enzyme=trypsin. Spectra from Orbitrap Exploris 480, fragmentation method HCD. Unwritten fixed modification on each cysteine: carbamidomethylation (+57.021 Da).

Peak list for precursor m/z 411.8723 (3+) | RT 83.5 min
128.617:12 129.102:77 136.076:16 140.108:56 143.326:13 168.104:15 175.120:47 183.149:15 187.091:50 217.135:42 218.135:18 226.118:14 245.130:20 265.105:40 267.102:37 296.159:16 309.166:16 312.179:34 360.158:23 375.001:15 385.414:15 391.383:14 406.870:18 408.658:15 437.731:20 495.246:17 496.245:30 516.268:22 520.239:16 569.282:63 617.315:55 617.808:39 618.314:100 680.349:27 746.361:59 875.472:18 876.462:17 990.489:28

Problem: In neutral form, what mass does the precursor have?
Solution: (m/z − 1.00728) × 3 = 1232.595 Da.

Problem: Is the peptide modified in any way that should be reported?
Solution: No, none.

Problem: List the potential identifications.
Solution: PFDKETGFHR (confidence 0.99)

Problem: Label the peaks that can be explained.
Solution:
  175.120 y1 +R
  312.179 y2 +H
  516.268 y4 +GF
  617.315 y5 +T
  309.166 y5++
  746.361 y6 +E
  437.731 y7++ +K
  495.246 y8++ +D
  245.130 b2 +PF
  360.158 b3 +D
  217.135 a2
  520.239 FDKE internal